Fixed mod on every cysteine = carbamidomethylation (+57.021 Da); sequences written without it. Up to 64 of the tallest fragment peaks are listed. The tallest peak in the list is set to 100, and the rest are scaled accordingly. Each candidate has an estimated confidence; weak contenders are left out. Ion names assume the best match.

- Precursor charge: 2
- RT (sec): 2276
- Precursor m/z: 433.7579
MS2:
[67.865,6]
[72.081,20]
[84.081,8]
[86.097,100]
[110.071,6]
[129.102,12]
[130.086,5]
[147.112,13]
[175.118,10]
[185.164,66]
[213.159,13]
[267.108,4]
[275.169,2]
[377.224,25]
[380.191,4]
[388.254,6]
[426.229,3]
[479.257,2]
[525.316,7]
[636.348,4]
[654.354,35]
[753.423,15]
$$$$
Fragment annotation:
* 147.112 = y1 +K
* 275.169 = y2 +Q
* 388.254 = y3 +L
* 525.316 = y4 +H
* 654.354 = y5 +E
* 753.423 = y6 +V
* 213.159 = b2 +LV
* 479.257 = b4 +EH
* 129.102 = y1-H2O
* 130.086 = y1-NH3
* 636.348 = y5-H2O
* 185.164 = a2
* 267.108 = int EH
* 380.191 = int EHL
* 72.081 = immonium V
* 84.081 = immonium K-NH3
* 86.097 = immonium L/I
* 110.071 = immonium H
ID: LVEHLQK [almost certain]
Mods: none
Calculated monoisotopic mass: 865.5022 Da
Bond coverage: 6 of 6
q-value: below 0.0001
Neutral mass: 865.501 Da

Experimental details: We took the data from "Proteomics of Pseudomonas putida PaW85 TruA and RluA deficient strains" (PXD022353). Sample species: Pseudomonas putida KT2440. Recorded for this sample: strain: PaW85 (KT2440 isogenic); material: whole cells; genotype: rluA deletion; medium: M9 glucose + casamino acids; time: mid-log phase. The proteins underwent trypsin digestion. The experiment used LTQ Orbitrap XL as its mass spectrometer.